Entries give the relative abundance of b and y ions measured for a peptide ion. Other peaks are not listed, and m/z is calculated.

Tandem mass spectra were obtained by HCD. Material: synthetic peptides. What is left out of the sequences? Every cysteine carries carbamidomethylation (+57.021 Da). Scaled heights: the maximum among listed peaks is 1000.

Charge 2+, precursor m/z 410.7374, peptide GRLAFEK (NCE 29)
(147.113, 610) "y1"
(214.130, 90) "b2"
(276.155, 90) "y2"
(327.214, 40) "b3"
(398.251, 350) "b4"
(423.224, 50) "y3"
(494.261, 40) "y4"
(545.319, 860) "b5"
(607.345, 70) "y5"
(674.362, 1000) "b6"

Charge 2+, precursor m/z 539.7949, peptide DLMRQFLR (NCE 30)
(175.119, 260) "y1"
(229.118, 80) "b2"
(288.203, 20) "y2"
(425.739, 40) "y6²⁺"
(435.271, 30) "y3"
(482.281, 1000) "y7²⁺"
(516.260, 50) "b4"
(563.330, 90) "y4"
(644.318, 40) "b5"
(791.387, 90) "b6"
(904.471, 200) "b7"

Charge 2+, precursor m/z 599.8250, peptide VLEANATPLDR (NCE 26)
(175.119, 100) "y1"
(213.160, 870) "b2"
(290.146, 40) "y2"
(342.202, 350) "b3"
(393.709, 10) "y7²⁺"
(403.230, 10) "y3"
(413.239, 150) "b4"
(429.227, 20) "y8²⁺"
(493.749, 100) "y9²⁺"
(500.283, 870) "y4"
(527.282, 70) "b5"
(550.291, 130) "y10²⁺"
(598.320, 90) "b6"
(601.330, 690) "y5"
(672.367, 430) "y6"
(699.367, 50) "b7"
(786.410, 710) "y7"
(857.448, 780) "y8"
(986.490, 1000) "y9"
(1099.574, 50) "y10"

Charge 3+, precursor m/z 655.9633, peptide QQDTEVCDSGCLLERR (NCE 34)
(166.114, 160) "y2²⁺"
(175.119, 210) "y1"
(257.124, 50) "b2"
(331.220, 130) "y2"
(372.151, 20) "b3"
(423.734, 20) "y6²⁺"
(452.245, 50) "y7²⁺"
(495.761, 1000) "y8²⁺"
(553.275, 140) "y9²⁺"
(573.347, 30) "y4"
(633.290, 650) "y10²⁺"
(682.824, 740) "y11²⁺"
(747.345, 430) "y12²⁺"
(797.869, 470) "y13²⁺"
(855.383, 480) "y14²⁺"
(896.385, 30) "b15²⁺"
(903.483, 20) "y7"
(919.412, 50) "y15²⁺"
(990.515, 20) "y8"

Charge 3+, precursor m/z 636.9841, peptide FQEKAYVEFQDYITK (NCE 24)
(147.113, 140) "y1"
(248.160, 250) "y2"
(276.134, 320) "b2"
(361.245, 100) "y3"
(384.200, 120) "y6²⁺"
(405.177, 40) "b3"
(433.724, 150) "b7²⁺"
(457.735, 420) "y7²⁺"
(498.245, 340) "b8²⁺"
(522.256, 40) "y8²⁺"
(524.308, 150) "y4"
(571.790, 130) "y9²⁺"
(604.309, 100) "b5"
(635.809, 30) "b10²⁺"
(639.335, 560) "y5"
(693.322, 100) "b11²⁺"
(767.372, 1000) "b6"
(817.409, 460) "y13²⁺"
(866.441, 320) "b7"
(881.438, 110) "y14²⁺"
(914.462, 840) "y7"
(995.483, 430) "b8"
(1043.504, 450) "y8"
(1142.552, 130) "b9"

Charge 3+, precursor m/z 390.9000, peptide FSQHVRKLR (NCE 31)
(175.119, 100) "y1"
(235.108, 20) "b2"
(286.703, 20) "y4²⁺"
(336.237, 40) "y5²⁺"
(404.767, 130) "y6²⁺"
(416.298, 20) "y3"
(468.796, 270) "y7²⁺"
(512.312, 1000) "y8²⁺"

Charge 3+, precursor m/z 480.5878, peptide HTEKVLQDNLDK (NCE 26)
(147.113, 815) "y1"
(239.114, 333) "b2"
(262.140, 407) "y2"
(298.164, 222) "b5²⁺"
(354.706, 370) "b6²⁺"
(366.680, 37) "y6²⁺"
(368.156, 74) "b3"
(375.224, 74) "y3"
(418.735, 74) "b7²⁺"
(423.222, 259) "y7²⁺"
(476.248, 407) "b8²⁺"
(489.267, 370) "y4"
(496.251, 296) "b4"
(533.270, 222) "b9²⁺"
(536.803, 148) "y9²⁺"
(589.812, 148) "b10²⁺"
(595.320, 148) "b5"
(601.325, 185) "y10²⁺"
(604.294, 556) "y5"
(647.325, 1000) "b11²⁺"
(651.849, 778) "y11²⁺"
(708.404, 74) "b6"
(732.352, 556) "y6"
(845.436, 444) "y7"
(944.505, 111) "y8"

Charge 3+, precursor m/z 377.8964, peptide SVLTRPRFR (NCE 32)
(175.119, 182) "y1"
(187.108, 250) "b2"
(288.174, 136) "y4²⁺"
(322.187, 68) "y2"
(366.225, 45) "y5²⁺"
(405.751, 45) "b7²⁺"
(416.749, 227) "y6²⁺"
(473.291, 1000) "y7²⁺"
(522.825, 136) "y8²⁺"
(557.341, 23) "b5"
(575.341, 114) "y4"

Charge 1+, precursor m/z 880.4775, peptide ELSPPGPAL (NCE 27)
(300.192, 30) "y3"
(454.266, 90) "y5"
(551.319, 1000) "y6"
(581.293, 20) "b6"
(638.351, 110) "y7"
(749.383, 10) "b8"

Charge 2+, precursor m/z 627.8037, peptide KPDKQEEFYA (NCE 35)
(226.155, 200) "b2"
(253.118, 1000) "y2"
(299.171, 30) "b5²⁺"
(341.182, 330) "b3"
(363.693, 60) "b6²⁺"
(400.187, 40) "y3"
(428.214, 180) "b7²⁺"
(469.277, 70) "b4"
(501.748, 370) "b8²⁺"
(563.756, 20) "y9²⁺"
(583.280, 150) "b9²⁺"
(597.336, 100) "b5"
(726.378, 140) "b6"
(855.421, 310) "b7"
(914.425, 20) "y7"
(1002.489, 470) "b8"
(1029.452, 20) "y8"
(1126.505, 100) "y9"
(1165.552, 10) "b9"